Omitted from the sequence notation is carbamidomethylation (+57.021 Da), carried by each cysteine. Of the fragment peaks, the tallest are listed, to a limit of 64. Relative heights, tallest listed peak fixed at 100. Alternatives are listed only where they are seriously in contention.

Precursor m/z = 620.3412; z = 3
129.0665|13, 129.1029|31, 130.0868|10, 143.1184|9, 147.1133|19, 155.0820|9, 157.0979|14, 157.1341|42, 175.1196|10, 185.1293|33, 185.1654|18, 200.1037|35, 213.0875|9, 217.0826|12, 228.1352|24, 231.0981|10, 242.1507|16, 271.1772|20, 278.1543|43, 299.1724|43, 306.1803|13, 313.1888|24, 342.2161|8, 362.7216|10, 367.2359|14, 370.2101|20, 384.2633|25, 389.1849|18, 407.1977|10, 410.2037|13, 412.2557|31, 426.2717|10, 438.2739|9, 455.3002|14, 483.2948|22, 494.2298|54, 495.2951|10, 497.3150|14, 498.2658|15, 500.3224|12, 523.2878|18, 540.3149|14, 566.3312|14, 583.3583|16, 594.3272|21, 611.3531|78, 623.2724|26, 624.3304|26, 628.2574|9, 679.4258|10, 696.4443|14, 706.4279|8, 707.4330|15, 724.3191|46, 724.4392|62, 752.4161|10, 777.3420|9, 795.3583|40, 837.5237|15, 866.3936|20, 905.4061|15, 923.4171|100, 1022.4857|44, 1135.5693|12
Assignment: LAGGIAQILVGAATESEMK
Probability correct: 0.99
Modified residues: none
Error: +7.9 ppm
Backbone bonds with an ion: 17 of 18
Observed mass: 1858.002 Da
Residues whose order the peaks leave open: L1-A2
Interpreted peaks:
  923.4171 y9
  611.3531 b7
  724.4392 b8
  494.2298 y4
  724.3191 y6
  1022.4857 y10
  299.1724 b4
  278.1543 y2
  157.1341 a2
  795.3583 y7
  200.1037 internal-AQ
  185.1293 b2
  412.2557 b5
  129.1029 y1-18
  623.2724 y5
  384.2633 a5
  313.1888 internal-IAQ
  228.1352 internal-GGI
  483.2948 b6
  594.3272 b7-17
  866.3936 y8
  271.1772 a4
  370.2101 internal-GIAQ
  147.1133 y1
  389.1849 y3-18
  242.1507 b3
  583.3583 a7
  905.4061 y9-18
  837.5237 b9
  157.0979 internal-VG
  455.3002 a6
  696.4443 a8
  129.0665 internal-AG
  217.0826 internal-ES
  1135.5693 y11
  130.0868 y1-17
  407.1977 y3
  426.2717 internal-IAQI
  231.0981 internal-TE
  777.3420 y7-18
  213.0875 internal-TE-18
  706.4279 b8-18

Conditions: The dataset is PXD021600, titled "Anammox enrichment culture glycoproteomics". Species in the dataset: Candidatus Kuenenia stuttgartensis and Candidatus Brocadia sapporoensis. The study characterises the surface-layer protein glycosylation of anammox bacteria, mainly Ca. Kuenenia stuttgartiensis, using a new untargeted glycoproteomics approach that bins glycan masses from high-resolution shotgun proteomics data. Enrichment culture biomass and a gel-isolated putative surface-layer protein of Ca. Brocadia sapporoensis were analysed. Sample details: material: enrichment culture biomass. Digest: trypsin. Fragmentation was carried out by HCD, with Q Exactive as the instrument.